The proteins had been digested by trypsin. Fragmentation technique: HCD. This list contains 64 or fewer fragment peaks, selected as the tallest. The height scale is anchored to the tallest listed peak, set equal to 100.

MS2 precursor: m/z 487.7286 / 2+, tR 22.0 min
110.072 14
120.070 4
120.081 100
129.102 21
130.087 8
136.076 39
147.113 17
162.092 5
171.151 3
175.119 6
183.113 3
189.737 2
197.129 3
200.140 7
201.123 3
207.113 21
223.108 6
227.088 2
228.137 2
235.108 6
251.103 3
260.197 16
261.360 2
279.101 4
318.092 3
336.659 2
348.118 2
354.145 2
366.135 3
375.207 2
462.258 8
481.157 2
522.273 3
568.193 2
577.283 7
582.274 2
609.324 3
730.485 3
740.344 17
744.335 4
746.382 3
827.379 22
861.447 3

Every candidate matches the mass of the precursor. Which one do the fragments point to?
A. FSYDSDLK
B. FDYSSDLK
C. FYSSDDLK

A fits best.

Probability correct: 99%
Peak assignments: 120.081 (imm F); 129.102 (y1-H2O); 130.087 (y1-NH3); 136.076 (imm Y); 147.113 (y1); 207.113 (a2); 223.108 (internal SY-CO); 235.108 (b2); 251.103 (internal SY); 260.197 (y2); 318.092 (internal DSD); 462.258 (y4); 481.157 (internal YDSD); 577.283 (y5); 740.344 (y6); 827.379 (y7)